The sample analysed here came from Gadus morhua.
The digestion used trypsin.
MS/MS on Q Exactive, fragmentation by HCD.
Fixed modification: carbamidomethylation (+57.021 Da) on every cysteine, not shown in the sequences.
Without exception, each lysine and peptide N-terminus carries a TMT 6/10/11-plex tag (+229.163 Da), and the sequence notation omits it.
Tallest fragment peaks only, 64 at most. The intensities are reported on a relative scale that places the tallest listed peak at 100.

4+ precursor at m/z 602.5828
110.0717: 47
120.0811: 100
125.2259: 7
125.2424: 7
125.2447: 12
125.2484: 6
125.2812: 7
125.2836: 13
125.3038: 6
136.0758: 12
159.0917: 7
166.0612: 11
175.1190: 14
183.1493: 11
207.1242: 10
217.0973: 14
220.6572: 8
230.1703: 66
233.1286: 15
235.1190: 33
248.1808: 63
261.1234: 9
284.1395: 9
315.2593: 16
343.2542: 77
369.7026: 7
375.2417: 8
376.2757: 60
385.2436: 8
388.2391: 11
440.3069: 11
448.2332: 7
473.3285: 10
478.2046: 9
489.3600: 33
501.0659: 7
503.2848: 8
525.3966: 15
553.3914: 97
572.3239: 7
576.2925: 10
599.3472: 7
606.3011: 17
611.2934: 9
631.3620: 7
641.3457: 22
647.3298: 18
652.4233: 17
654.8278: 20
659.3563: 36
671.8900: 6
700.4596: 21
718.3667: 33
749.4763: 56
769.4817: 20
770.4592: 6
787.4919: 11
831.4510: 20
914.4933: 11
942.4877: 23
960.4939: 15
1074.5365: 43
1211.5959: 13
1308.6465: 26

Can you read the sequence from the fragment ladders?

Converting the precursor at m/z 602.5828 (4+) to neutral mass gives 2406.302 Da.

y ions: C-terminus first, starting mass water plus a proton (19.018):
y1 175.1190: +156.1012 = R
y3 448.2332: +273.1142 = a mass that would fit C(+57.02) + L/I, or S + W
y4 576.2925: +128.0593 = Q
y5 647.3298: +71.0373 = A
y6 718.3667: +71.0369 = A
y7 831.4510: +113.0843 = L/I
y8 960.4939: +129.0429 = E
y9 1074.5365: +114.0426 = N
y10 1211.5959: +137.0594 = H
y11 1308.6465: +97.0506 = P
Intact peptide (MH+) less the final y ion: 1098.66 = an unread stretch

The b series goes from the N-terminus, and its starting value is a proton (1.007):
b1 343.2542: +342.2469 = L/I with the terminal +229.16
b2 440.3069: +97.0527 = P
b3 553.3914: +113.0845 = L/I
b4 700.4596: +147.0682 = F
b5 787.4919: +87.0323 = S

Given the precursor mass, the b ion at 787.4919 and the y ion at 1308.6465 break bonds that are 312.18 apart: an unread stretch

Together the steps give LPLFS<312.18>PHNELAAQ<273.1142>R, with each open stretch written as its mass. Read L as L or I.

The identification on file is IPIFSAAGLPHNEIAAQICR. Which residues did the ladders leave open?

312.18 = AAGL (calculated 312.180)
273.1142 = IC(cam) (calculated 273.115)
Whole peptide: calculated 2406.304 Da, measured 2406.302.

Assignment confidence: 99%
Peak annotations:
  175.1190 y1
  448.2332 y3
  576.2925 y4
  647.3298 y5
  718.3667 y6
  831.4510 y7
  960.4939 y8
  1074.5365 y9
  1211.5959 y10
  606.3011 y10^2
  1308.6465 y11
  654.8278 y11^2
  343.2542 b1
  440.3069 b2
  553.3914 b3
  700.4596 b4
  787.4919 b5
  942.4877 y8-H2O
  769.4817 b5-H2O
  315.2593 a1
  525.3966 a3
  207.1242 int. PH-CO
  235.1190 int. PH
  478.2046 int. PHNE
  110.0717 immonium H
  120.0811 immonium F
  230.1703 whole tag